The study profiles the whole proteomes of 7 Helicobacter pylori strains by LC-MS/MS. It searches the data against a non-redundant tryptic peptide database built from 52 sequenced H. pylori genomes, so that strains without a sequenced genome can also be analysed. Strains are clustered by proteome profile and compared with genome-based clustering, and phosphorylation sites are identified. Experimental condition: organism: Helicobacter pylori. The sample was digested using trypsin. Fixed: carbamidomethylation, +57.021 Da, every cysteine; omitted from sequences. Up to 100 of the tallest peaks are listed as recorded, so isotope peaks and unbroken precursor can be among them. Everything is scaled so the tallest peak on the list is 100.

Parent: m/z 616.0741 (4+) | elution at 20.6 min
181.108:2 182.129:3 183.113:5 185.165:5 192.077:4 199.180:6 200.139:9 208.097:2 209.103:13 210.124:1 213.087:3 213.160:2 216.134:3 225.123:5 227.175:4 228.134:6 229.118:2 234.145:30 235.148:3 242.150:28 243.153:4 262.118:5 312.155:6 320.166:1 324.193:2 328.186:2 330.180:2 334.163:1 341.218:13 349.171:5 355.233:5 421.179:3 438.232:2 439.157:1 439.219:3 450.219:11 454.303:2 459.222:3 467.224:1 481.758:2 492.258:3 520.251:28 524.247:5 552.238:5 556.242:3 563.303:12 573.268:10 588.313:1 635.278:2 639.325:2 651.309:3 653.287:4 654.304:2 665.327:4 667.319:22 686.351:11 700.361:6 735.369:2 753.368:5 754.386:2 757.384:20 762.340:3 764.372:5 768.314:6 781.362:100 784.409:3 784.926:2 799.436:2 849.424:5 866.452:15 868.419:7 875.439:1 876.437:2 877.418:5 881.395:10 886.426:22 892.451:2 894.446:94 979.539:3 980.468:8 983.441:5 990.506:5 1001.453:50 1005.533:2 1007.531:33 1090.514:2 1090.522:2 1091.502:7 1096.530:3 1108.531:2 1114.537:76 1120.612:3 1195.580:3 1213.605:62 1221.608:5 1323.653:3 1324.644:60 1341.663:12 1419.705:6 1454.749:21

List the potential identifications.
- AHPDVFNLLLQVLDEGHLTDSK: almost certain, 99%

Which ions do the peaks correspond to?
181.108 [a2] | 185.165 [internal VL-CO] | 199.180 [internal LL-CO] | 200.139 [internal NL-CO] | 209.103 [b2] | 213.087 [internal PD] | 213.160 [internal VL] | 216.134 [y2-H2O] | 227.175 [internal LL] | 228.134 [internal NL] | 229.118 [internal LD] | 234.145 [y2] | 235.148 [y2+i] | 242.150 [internal LQ] | 243.153 [internal LQ+i] | 262.118 [internal FN] | 312.155 [internal PDV] | 328.186 [internal VLD] | 334.163 [b6^2] | 341.218 [internal NLL] | 349.171 [y3] | 355.233 [internal LLQ] | 421.179 [b4] | 439.157 [internal DEGH] | 450.219 [y4] | 454.303 [internal NLLL] | 459.222 [internal PDVF] | 467.224 [internal HLTD] | 492.258 [a5] | 520.251 [b5] | 563.303 [y5] | 573.268 [internal PDVFN] | 639.325 [a6] | 667.319 [b6] | 686.351 [internal PDVFNL] | 700.361 [y6] | 753.368 [a7] | 757.384 [y7] | 781.362 [b7] | 866.452 [a8] | 868.419 [y8-H2O] | 876.437 [b8-H2O] | 877.418 [b8-NH3] | 886.426 [y8] | 894.446 [b8] | 979.539 [a9] | 983.441 [y9-H2O] | 990.506 [b9-NH3] | 1001.453 [y9] | 1007.531 [b9] | 1096.530 [y10-H2O] | 1114.537 [y10] | 1120.612 [b10] | 1213.605 [y11] | 1323.653 [y12-H2O] | 1324.644 [y12-NH3] | 1341.663 [y12] | 1454.749 [y13]

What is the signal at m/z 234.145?
m/z 234.145 = y2; the last 2 residues (SK), charge 1+.

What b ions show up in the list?
b2, b4, b5, b6, b7, b8, b9 and b10.

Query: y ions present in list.
y2, y3, y4, y5, y6, y7, y8, y9, y10, y11, y12 and y13.

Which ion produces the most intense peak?
The peak at m/z 781.362 comes from b7, that is, the first 7 residues (AHPDVFN), charge 1+.